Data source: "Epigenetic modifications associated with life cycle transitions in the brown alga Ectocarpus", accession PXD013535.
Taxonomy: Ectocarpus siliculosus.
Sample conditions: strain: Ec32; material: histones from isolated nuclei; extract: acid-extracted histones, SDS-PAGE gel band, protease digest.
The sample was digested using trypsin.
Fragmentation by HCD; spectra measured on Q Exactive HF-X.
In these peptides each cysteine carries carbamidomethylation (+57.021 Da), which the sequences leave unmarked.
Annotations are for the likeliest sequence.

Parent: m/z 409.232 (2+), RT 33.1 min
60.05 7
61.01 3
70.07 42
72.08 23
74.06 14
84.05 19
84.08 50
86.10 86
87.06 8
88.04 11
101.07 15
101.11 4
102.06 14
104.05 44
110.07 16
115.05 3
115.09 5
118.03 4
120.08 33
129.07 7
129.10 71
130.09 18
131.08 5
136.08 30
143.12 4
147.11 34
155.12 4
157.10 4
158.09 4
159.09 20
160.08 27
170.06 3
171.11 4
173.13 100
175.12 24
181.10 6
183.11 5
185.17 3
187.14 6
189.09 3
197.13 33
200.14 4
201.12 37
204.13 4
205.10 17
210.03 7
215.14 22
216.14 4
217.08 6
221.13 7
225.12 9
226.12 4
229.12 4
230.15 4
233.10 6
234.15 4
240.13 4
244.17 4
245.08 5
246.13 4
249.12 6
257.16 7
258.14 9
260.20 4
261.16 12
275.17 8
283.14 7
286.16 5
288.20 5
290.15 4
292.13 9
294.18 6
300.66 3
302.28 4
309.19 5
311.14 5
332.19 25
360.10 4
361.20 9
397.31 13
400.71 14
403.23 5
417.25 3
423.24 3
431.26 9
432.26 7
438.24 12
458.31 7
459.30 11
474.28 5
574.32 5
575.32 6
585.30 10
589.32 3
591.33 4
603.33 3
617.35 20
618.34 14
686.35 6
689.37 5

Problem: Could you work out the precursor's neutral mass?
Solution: 816.449 Da. Working: subtract the proton mass 1.00728 from the m/z, then multiply by 2.

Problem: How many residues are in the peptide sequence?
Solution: A total of 8 residues.

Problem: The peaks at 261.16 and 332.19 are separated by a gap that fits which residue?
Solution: The peaks are 71.03 apart, matching alanine (A) with residue mass 71.04.

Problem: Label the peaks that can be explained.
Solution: 147.11: y1 +K, 204.13: y2 +G, 261.16: y3 +G, 332.19: y4 +A, 431.26: y5 +V, 617.35: y6 +W, 201.12: b2 +TV, 129.10: y1-H2O, 130.09: y1-NH3, 300.66: y6-NH3^2, 183.11: b2-H2O, 74.06: a1, 173.13: a2, 72.08: Imm-V, 84.08: Imm-K-NH3, 101.11: Imm-K, 159.09: Imm-W

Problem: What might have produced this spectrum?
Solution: TVWVAGGK (0.99)

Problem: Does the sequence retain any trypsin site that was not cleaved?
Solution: No, none.